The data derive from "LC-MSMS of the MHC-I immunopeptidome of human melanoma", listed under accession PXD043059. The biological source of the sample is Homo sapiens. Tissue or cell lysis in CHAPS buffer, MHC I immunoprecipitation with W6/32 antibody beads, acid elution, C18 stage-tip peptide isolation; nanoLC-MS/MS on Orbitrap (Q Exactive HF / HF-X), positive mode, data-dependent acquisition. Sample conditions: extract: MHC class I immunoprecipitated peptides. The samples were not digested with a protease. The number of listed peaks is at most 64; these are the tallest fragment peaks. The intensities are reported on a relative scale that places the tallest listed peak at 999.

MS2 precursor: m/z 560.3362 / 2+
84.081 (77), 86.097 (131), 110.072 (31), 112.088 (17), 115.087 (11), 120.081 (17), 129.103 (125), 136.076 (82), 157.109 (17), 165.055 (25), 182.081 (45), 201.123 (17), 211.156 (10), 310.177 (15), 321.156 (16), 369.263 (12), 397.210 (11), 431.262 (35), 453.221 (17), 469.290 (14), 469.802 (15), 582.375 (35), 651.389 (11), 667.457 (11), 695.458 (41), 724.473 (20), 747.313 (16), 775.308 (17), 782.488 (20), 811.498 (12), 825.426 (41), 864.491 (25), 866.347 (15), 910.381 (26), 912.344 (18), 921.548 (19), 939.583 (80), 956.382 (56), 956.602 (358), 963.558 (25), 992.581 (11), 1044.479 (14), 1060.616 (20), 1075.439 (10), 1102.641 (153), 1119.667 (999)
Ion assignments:
mz,ion
182.081,y1+ +Y
651.389,y5+
864.491,y7+ +NV
963.558,y8+ +V
469.290,b4+
582.375,b5+ +L
695.458,b6+ +L
782.488,b7+ +S
469.802,b8++ +R
321.156,y2-NH3+
921.548,b8-NH3+
1119.667,precursor+
86.097,immonium L/I
112.088,immonium R-NH3
136.076,immonium Y
Proposed sequence: RVNVLLSRY
Match probability: 99%
Modified residues: none | Chemical formula: C50H86N16O13 | Monoisotopic mass: 1118.6560 Da | Mass error: +1.6 ppm | Matched intensity: 54% | Bonds covered: 7 of 8 | Source protein: Rho GTPase-activating protein 7 (DLC1, Q96QB1) | Residues: 1460-1468 | Species: Homo sapiens | Precursor neutral mass: 1118.658 Da | Residues whose order the peaks leave open: N3-V4